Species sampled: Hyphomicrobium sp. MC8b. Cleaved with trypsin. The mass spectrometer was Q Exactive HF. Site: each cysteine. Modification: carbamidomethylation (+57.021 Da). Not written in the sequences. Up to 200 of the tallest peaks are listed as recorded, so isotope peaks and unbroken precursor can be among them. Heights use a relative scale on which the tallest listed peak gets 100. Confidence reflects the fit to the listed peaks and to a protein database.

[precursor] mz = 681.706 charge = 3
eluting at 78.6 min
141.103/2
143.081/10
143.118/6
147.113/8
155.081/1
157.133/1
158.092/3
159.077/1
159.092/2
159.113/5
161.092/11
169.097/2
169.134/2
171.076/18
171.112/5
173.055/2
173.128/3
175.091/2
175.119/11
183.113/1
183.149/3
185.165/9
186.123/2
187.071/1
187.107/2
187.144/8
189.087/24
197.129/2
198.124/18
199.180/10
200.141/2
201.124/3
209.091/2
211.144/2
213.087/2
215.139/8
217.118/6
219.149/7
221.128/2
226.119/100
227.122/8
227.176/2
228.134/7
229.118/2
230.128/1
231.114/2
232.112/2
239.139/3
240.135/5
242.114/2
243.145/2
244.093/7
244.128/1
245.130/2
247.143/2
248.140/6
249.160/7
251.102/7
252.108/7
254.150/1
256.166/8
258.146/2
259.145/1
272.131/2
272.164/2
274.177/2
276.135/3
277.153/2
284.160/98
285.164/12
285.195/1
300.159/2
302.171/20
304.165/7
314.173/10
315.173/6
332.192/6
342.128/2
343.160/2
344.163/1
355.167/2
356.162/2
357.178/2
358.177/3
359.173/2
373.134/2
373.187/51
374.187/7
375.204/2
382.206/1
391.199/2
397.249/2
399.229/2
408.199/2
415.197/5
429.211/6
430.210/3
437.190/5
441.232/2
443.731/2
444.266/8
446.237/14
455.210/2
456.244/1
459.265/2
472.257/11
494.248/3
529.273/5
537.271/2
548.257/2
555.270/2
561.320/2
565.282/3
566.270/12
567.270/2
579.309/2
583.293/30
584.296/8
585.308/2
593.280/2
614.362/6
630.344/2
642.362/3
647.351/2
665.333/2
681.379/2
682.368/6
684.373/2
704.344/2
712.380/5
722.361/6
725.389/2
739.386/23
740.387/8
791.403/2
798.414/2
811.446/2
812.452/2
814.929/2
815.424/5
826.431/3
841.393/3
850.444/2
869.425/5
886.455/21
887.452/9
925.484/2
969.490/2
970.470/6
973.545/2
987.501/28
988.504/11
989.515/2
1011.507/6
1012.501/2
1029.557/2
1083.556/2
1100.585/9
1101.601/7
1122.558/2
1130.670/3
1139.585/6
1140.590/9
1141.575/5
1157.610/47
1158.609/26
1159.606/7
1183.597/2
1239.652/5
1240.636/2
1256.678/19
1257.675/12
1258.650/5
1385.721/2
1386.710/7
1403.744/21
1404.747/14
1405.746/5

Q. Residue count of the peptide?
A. 19 amino acid residues.

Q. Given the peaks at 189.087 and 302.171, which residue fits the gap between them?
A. The spacing of 113.084 matches leucine or isoleucine (L/I), whose residue mass is 113.084.

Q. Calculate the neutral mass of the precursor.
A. 2042.096 Da. Working: subtract the proton mass 1.00728 from the m/z, then multiply by 3.

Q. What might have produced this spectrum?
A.
1) STILPQFVGLTFGVHNGQK [99%]

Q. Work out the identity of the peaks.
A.
147.113: y1
332.192: y3
446.237: y4
583.293: y5
739.386: y7
886.455: y8
443.731: y8^2+
987.501: y9
494.248: y9^2+
1100.585: y10
1157.610: y11
579.309: y11^2+
1256.678: y12
1403.744: y13
814.929: y15^2+
189.087: b2
302.171: b3
258.146: y2-17
429.211: y4-17
566.270: y5-17
665.333: y6-17
722.361: y7-17
869.425: y8-17
969.490: y9-18
970.470: y9-17
1083.556: y10-17
1139.585: y11-18
1140.590: y11-17
1239.652: y12-17
1385.721: y13-18
1386.710: y13-17
171.076: b2-18
284.160: b3-18
397.249: b4-18
161.092: a2
274.177: a3
143.118: internal GL-28
171.112: internal GL
183.149: internal LP-28
187.144: internal TI-28
197.129: internal TI-18
198.124: internal PQ-28
199.180: internal IL-28
211.144: internal LP
215.139: internal TI
219.149: internal FV-28
226.119: internal PQ
227.176: internal IL
247.143: internal FV
248.140: internal QF-28
252.108: internal HN
276.135: internal QF
304.165: internal FVG
373.187: internal PQF
375.204: internal QFV
408.199: internal GVHN
437.190: internal HNGQ
472.257: internal PQFV
529.273: internal PQFVG
642.362: internal PQFVGL
227.122: internal PQ iso1
285.164: b3-18 iso1
374.187: internal PQF iso1
430.210: y4-17 iso1
567.270: y5-17 iso1
584.296: y5 iso1
740.387: y7 iso1
887.452: y8 iso1
988.504: y9 iso1
989.515: y9 iso2
1158.609: y11 iso1
1159.606: y11 iso2
1257.675: y12 iso1
1404.747: y13 iso1
1405.746: y13 iso2

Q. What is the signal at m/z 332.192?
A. You are looking at y3 at m/z 332.192, which corresponds to the last 3 residues (GQK), charge 1+.

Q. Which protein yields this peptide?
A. Small ribosomal subunit protein uS19 (rpsS, A0A1I7ND53, Hyphomicrobium facile), residues 38 to 56 (other genes whose proteins hold it: 1).

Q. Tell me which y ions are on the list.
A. y1, y3, y4, y5, y7, y8, y9, y10, y11, y12, y13 and y15.

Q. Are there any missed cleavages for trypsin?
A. Missed sites: 0.